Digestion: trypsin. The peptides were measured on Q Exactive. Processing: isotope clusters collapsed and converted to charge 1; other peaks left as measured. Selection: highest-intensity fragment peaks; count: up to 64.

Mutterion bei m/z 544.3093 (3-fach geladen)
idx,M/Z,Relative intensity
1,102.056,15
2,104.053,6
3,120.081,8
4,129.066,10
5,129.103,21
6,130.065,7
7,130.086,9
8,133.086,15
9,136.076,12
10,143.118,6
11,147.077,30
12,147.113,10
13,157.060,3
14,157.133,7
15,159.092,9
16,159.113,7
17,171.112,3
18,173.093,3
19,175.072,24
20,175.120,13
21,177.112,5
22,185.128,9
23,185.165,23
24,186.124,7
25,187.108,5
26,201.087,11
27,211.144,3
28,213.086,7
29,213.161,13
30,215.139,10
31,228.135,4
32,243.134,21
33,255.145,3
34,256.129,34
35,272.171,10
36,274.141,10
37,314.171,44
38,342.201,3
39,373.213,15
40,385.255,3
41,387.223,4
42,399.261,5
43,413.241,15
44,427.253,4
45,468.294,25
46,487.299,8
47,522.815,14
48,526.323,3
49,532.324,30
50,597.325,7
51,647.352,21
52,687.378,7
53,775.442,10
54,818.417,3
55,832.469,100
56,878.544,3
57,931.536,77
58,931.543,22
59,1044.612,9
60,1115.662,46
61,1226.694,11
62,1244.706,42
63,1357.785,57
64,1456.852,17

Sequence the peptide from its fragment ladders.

Since the precursor at m/z 544.3093 has charge 3+, its neutral mass is 1629.906 Da.

y ladder from the C-terminus, baseline water + proton = 19.018:
y1 175.120: +156.102 = R
y2 272.171: +97.051 = P
y3 385.255: +113.084 = L/I
y4 532.324: +147.069 = F
y5 647.352: +115.028 = D
y6 775.442: +128.090 = K
y7 832.469: +57.027 = G
y8 931.536: +99.067 = V
y9 1044.612: +113.076 = L/I
y10 1115.662: +71.050 = A
y11 1244.706: +129.044 = E
y12 1357.785: +113.079 = L/I
y13 1456.852: +99.067 = V
Final y -> MH+: 174.06 = a mass that would fit S + S

b ladder from the N-terminus, baseline proton = 1.007:
b2 175.072: +174.065 = a mass that would fit S + S
b3 274.141: +99.069 = V
b4 387.223: +113.082 = L/I

These steps get as far as {174.065}VLEALVGKDFLPR, leaving the gaps open. Leu and Ile weigh the same, so both are written L.

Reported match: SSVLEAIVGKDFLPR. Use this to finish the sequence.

174.065 Da is SS, whose residues add up to 174.064.
Total: 1629.909 Da calculated, 1629.906 Da from the precursor.

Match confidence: 99%
Annotated peaks: y(1) (175.12) | y(2) (272.17) | y(3) (385.26) | y(4) (532.32) | y(5) (647.35) | y(6) (775.44) | y(7) (832.47) | y(8) (931.54) | y(9) (1044.61) | y(9) 2+ (522.82) | y(10) (1115.66) | y(11) (1244.71) | y(12) (1357.79) | y(13) (1456.85) | b(2) (175.07) | b(3) (274.14) | b(4) (387.22) | y(2)-NH3 (255.15) | y(11)-H2O (1226.69) | b(2)-H2O (157.06) | b(3)-H2O (256.13) | a(2) (147.08) | int(AI-CO) (157.13) | int(SV-CO) (159.11) | int(EA-CO) (173.09) | int(AI) (185.13) | int(VL-CO) (185.17) | int(GK) (186.12) | int(SV) (187.11) | int(EA) (201.09) | int(LP) (211.14) | int(VL) (213.16) | int(LE-CO) (215.14) | int(LE) (243.13) | int(LEA) (314.17) | int(VLE) (342.20) | int(VLEA) (413.24) | int(LEAI) (427.25) | immonium E (102.06) | immonium F (120.08)